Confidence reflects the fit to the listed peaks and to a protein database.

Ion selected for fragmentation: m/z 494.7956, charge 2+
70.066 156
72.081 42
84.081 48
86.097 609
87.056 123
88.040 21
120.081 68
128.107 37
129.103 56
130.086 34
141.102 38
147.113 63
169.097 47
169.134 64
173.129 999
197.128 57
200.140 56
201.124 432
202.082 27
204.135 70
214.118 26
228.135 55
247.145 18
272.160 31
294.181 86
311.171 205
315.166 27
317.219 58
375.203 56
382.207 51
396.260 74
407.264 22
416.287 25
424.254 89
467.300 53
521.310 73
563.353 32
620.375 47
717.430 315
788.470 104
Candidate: SLAPVNIFK - 99%
PTMs: none
Elemental formula: C47H77N11O12
Explained intensity: 90%
Bond coverage: 7 of 8
Species: Mus musculus
Observed mass: 987.577 Da
Cleavage: one end was not made by the enzyme
Ions assigned: 70.066: imm P, 72.081: imm V, 84.081: imm K-17, 86.097: imm L/I, 87.056: imm N, 120.081: imm F, 129.103: y1-18, 130.086: y1-17, 141.102: internal AP-28, 147.113: y1, 169.097: internal AP, 169.134: internal PV-28, 173.129: a2, 197.128: internal PV, 200.140: internal NI-28, 201.124: b2, 214.118: internal VN, 228.135: internal NI, 272.160: b3, 294.181: y2, 311.171: internal PVN, 375.203: internal NIF, 382.207: internal APVN, 407.264: y3, 424.254: internal PVNI, 521.310: y4, 620.375: y5, 717.430: y6, 788.470: y7

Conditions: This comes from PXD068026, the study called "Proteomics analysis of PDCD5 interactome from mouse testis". Source species: Mus musculus. The sample: material: testis; genotype: wild type; extract: PDCD5 immunoprecipitate. Protease used: trypsin. Instrument used: Q Exactive Plus. The peak lists were processed by MaxQuant, which moves fragments of known charge to their 1+ m/z.